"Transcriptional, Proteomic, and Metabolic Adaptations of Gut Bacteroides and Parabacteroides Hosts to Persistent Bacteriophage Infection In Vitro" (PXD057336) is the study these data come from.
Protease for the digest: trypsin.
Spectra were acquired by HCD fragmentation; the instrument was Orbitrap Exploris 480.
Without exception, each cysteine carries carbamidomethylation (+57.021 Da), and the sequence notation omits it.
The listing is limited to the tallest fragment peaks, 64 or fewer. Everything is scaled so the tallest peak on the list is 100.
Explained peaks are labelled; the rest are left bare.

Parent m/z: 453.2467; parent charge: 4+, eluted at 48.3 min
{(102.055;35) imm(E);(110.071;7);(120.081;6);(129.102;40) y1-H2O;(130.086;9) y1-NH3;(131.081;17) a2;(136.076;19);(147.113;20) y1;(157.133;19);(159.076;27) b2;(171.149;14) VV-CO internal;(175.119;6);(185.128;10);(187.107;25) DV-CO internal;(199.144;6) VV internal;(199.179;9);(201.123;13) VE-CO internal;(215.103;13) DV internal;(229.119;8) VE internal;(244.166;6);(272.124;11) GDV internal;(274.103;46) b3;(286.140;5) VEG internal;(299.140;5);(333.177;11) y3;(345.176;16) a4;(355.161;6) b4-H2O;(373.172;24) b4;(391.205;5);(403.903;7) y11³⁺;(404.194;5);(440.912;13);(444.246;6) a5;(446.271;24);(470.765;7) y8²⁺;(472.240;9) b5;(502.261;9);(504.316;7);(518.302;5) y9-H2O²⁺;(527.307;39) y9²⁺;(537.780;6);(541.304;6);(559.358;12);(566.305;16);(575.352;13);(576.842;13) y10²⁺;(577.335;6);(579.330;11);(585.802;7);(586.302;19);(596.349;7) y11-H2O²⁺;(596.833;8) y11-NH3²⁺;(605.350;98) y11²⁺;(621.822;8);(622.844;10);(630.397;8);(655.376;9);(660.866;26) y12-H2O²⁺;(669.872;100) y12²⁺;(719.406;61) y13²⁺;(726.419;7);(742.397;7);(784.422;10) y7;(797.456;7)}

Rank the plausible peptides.
1. TGDVVEGVIRPPKEGEK, probability 99%
Probably mixed in: KAVTPSAAAITAVR/3 at m/z 452.60, with y1 175.119, y4 446.271, y5 559.358, y6 630.397, b7 655.376, b8 726.419, b9 797.456